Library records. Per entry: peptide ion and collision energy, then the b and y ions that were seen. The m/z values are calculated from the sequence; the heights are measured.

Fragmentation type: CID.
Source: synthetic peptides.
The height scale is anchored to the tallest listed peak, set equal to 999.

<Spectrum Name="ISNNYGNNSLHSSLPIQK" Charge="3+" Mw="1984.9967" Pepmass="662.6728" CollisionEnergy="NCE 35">
<Mz>201.123 243.158 275.171 315.166 388.255 429.209 455.261 485.308 511.803 555.319 592.273 598.392 612.341 649.294 651.297 669.362 685.424 694.813 697.873 751.355 772.456 799.882 909.515 936.964 964.412 1022.599 1077.496 1109.631 1301.587 1337.717 1394.739 1501.703</Mz>
<rel>23 1 4 6 1 48 59 79 13 78 98 31 87 10 278 9 33 3 999 16 65 10 34 437 7 4 4 4 3 1 1 2</rel>
<ion>"b2" "y4^2" "y2" "b3" "y3" "b4" "y8^2" "y4" "y9^2" "y10^2" "b5" "y5" "y11^2" "b6" "b12^2" "y12^2" "y6" "b13^2" "y13^2" "b14^2" "y7" "b15^2" "y8" "y17^2" "b9" "y9" "b10" "y10" "b12" "y12" "y13" "b14"</ion>
</Spectrum>

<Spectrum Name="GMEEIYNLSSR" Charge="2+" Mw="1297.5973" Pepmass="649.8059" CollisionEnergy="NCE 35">
<Mz>175.119 189.069 262.151 318.112 349.183 370.190 426.732 447.154 462.267 491.254 555.775 560.238 576.310 621.295 723.302 739.373 837.345 852.457 950.429 981.500 1037.461 1110.543 1124.493</Mz>
<rel>1 12 416 42 303 7 13 117 241 4 182 423 445 41 229 999 127 252 209 173 481 55 41</rel>
<ion>"y1" "b2" "y2" "b3" "y3" "y6^2" "y7^2" "b4" "y4" "y8^2" "y9^2" "b5" "y5" "y10^2" "b6" "y6" "b7" "y7" "b8" "y8" "b9" "y9" "b10"</ion>
</Spectrum>

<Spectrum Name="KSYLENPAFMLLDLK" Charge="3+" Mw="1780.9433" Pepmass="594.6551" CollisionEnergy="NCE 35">
<Mz>188.116 190.102 216.134 260.197 301.200 311.166 366.720 368.187 375.224 379.198 416.714 440.254 452.232 488.308 492.282 524.299 525.766 581.320 601.392 621.324 645.842 647.829 702.384 704.371 732.432 735.367 761.884 783.915 818.426 827.431 832.420 879.501 903.457 950.538 1047.591 1050.526 1161.634 1181.566 1290.676 1294.650 1403.760</Mz>
<rel>1 1 2 85 9 4 44 23 157 6 221 303 375 323 38 173 289 31 334 68 5 255 4 222 455 423 136 1 97 12 1 999 338 16 14 80 2 24 1 3 1</rel>
<ion>"y3^2" "b3^2" "b2" "y2" "y5^2" "b5^2" "y6^2" "b6^2" "y3" "b3" "b7^2" "y7^2" "b8^2" "y4" "b4" "y9^2" "b9^2" "y10^2" "y5" "b5" "y11^2" "b11^2" "y12^2" "b12^2" "y6" "b6" "b13^2" "y13^2" "b14^2" "y14^2" "b7" "y7" "b8" "y8" "y9" "b9" "y10" "b10" "y11" "b11" "y12"</ion>
</Spectrum>

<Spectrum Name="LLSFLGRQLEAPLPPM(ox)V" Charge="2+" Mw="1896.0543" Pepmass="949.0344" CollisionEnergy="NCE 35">
<Mz>265.122 314.207 362.174 458.274 459.227 461.276 514.816 572.311 574.360 579.338 631.381 662.358 663.382 669.364 740.401 768.451 787.482 792.434 835.950 869.444 890.495 892.492 915.541 982.528 1028.625 1110.586 1157.668 1228.705 1266.688 1323.709 1325.758 1436.793 1438.842 1535.894 1583.861 1632.947 1670.893 1783.978</Mz>
<rel>1 5 29 13 890 11 3 30 22 31 7 12 9 388 482 17 35 52 26 97 63 38 34 17 111 18 560 639 23 39 14 9 999 25 1 1 1 1</rel>
<ion>"y2" "b3" "y3" "b8^2" "y4" "b4" "b9^2" "y5" "b5" "b10^2" "b6" "y12^2" "b12^2" "y6" "y7" "b14^2" "b7" "y14^2" "y15^2" "y8" "b16^2" "y16^2" "b8" "y9" "b9" "y10" "b10" "b11" "y11" "y12" "b12" "y13" "b13" "b14" "y14" "b15" "y15" "y16"</ion>
</Spectrum>

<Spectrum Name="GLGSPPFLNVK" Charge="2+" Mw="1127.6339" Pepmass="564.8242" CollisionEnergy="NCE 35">
<Mz>171.113 228.134 246.181 310.692 315.166 359.218 360.224 407.745 412.219 451.261 473.308 479.771 509.272 536.313 620.377 656.340 717.429 769.424 814.482 883.467 901.514 958.536 982.536 1071.620</Mz>
<rel>46 18 9 1 313 3 25 363 21 59 14 86 2 8 3 10 60 18 999 14 33 168 21 1</rel>
<ion>"b2" "b3" "y2" "y5^2" "b4" "y6^2" "y3" "y7^2" "b5" "y8^2" "y4" "y9^2" "b6" "y10^2" "y5" "b7" "y6" "b8" "y7" "b9" "y8" "y9" "b10" "y10"</ion>
</Spectrum>

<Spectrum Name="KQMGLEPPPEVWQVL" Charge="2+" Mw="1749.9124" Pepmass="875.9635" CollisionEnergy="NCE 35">
<Mz>257.161 359.229 388.201 392.705 441.231 445.223 545.308 554.279 558.307 603.813 644.377 687.349 696.853 760.882 773.419 784.402 810.416 881.455 967.525 978.508 1064.578 1107.550 1193.620 1206.619 1306.704 1363.726 1392.698 1494.766 1520.757 1622.825</Mz>
<rel>3 10 9 1 2 6 37 2 130 11 11 999 41 286 5 49 851 5 45 3 955 49 57 156 4 18 76 10 15 1</rel>
<ion>"b2" "y3" "b3" "b7^2" "b8^2" "b4" "y4" "b10^2" "b5" "b11^2" "y5" "b6" "b12^2" "b13^2" "y6" "b7" "b14^2" "b8" "y8" "b9" "y9" "b10" "y10" "b11" "y11" "y12" "b12" "y13" "b13" "y14"</ion>
</Spectrum>

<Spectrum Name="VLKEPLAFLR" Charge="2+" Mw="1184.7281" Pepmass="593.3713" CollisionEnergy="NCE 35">
<Mz>175.119 213.160 284.179 288.203 310.200 340.721 341.255 358.726 376.239 423.248 435.271 470.297 487.295 506.309 506.315 543.837 567.350 619.393 680.434 716.445 751.471 845.488 898.540 973.583 1011.624 1086.667</Mz>
<rel>5 24 1 14 2 3 73 17 1 5 36 444 738 29 29 127 8 13 11 999 14 498 12 153 13 3</rel>
<ion>"y1" "b2" "b5^2" "y2" "y5^2" "b6^2" "b3" "y6^2" "b7^2" "y7^2" "y3" "b4" "y8^2" "y4" "b9^2" "y9^2" "b5" "y5" "b6" "y6" "b7" "y7" "b8" "y8" "b9" "y9"</ion>
</Spectrum>

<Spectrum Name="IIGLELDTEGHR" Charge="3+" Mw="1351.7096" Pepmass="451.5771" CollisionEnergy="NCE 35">
<Mz>175.119 185.103 227.175 284.197 300.148 312.178 357.662 369.199 397.281 414.204 478.725 498.242 526.324 535.267 563.778 599.290 620.320 639.408 714.317 754.435 827.401 855.482 956.443 1041.546</Mz>
<rel>16 3 64 6 9 2 9 65 8 20 26 28 8 13 999 7 87 2 9 4 3 1 1 1</rel>
<ion>"y1" "y3^2" "b2" "b3" "y5^2" "y2" "y6^2" "y3" "b4" "y7^2" "y8^2" "y4" "b5" "y9^2" "y10^2" "y5" "y11^2" "b6" "y6" "b7" "y7" "b8" "y8" "b10"</ion>
</Spectrum>

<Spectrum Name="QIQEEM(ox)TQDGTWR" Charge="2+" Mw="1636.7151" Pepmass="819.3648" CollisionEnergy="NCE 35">
<Mz>242.150 361.198 370.208 381.680 432.204 462.246 499.251 519.267 570.243 628.294 634.294 698.794 755.336 762.353 775.329 863.401 876.377 1004.435 1010.436 1119.462 1139.479 1176.484 1268.521 1277.531 1396.580 1463.611</Mz>
<rel>35 489 122 22 65 174 107 856 23 105 999 585 906 466 401 682 87 190 676 284 537 54 488 138 354 152</rel>
<ion>"b2" "y2" "b3" "y6^2" "y7^2" "y3" "b4" "y4" "y9^2" "b5" "y5" "y11^2" "y12^2" "y6" "b6" "y7" "b7" "b8" "y8" "b9" "y9" "b10" "y10" "b11" "y11" "b12"</ion>
</Spectrum>

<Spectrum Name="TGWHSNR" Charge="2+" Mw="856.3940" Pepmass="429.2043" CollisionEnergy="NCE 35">
<Mz>159.076 175.119 257.130 285.127 289.162 342.148 345.156 350.170 376.194 378.680 482.215 513.253 569.247 683.290 699.332 756.354</Mz>
<rel>377 37 316 2 64 91 138 556 595 349 180 999 45 24 91 17</rel>
<ion>"b2" "y1" "y4^2" "b5^2" "y2" "b6^2" "b3" "y5^2" "y3" "y6^2" "b4" "y4" "b5" "b6" "y5" "y6"</ion>
</Spectrum>